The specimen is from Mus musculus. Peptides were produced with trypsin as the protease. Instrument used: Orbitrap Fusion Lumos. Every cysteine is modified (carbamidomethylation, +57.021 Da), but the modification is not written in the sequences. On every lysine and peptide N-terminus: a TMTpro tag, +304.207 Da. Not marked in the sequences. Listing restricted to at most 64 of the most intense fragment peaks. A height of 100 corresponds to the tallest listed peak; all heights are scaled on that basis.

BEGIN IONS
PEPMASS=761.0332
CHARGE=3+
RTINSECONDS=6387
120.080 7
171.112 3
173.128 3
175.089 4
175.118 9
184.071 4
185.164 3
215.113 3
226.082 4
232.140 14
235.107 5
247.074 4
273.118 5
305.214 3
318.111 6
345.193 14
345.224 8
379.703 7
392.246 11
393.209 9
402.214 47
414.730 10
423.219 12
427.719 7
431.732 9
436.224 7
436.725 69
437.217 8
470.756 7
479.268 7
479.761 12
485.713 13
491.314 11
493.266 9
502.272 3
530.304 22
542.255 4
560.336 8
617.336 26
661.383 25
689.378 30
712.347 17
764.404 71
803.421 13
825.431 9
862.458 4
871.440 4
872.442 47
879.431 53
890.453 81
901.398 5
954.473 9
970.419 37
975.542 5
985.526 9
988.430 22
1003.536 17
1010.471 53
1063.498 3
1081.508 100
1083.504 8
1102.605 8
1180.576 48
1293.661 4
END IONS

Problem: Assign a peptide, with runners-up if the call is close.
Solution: {"SVS(ph)ENSLVAMDFSGQIGR": "firm, 99%"}

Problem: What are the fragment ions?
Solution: 120.080 [Imm-F], 171.112 [internal-VA], 175.118 [y1], 215.113 [y2-NH3], 232.140 [y2], 235.107 [internal-FS], 247.074 [internal-MD], 273.118 [internal-SGQ], 305.214 [tag ion], 318.111 [internal-AMD], 345.224 [y3], 392.246 [b1], 491.314 [b2], 530.304 [y5], 560.336 [b3-H3PO4], 617.336 [y6], 689.378 [b4-H3PO4], 764.404 [y7], 803.421 [b5-H3PO4], 879.431 [y8], 890.453 [b6-H3PO4], 901.398 [b5], 970.419 [b6-H2O], 988.430 [b6], 1003.536 [b7-H3PO4], 1010.471 [y9], 1063.498 [y10-H2O], 1081.508 [y10], 1083.504 [b7-H2O], 1102.605 [b8-H3PO4], 1180.576 [y11], 1293.661 [y12]

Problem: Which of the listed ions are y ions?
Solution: y1, y2, y3, y5, y6, y7, y8, y9, y10, y11 and y12.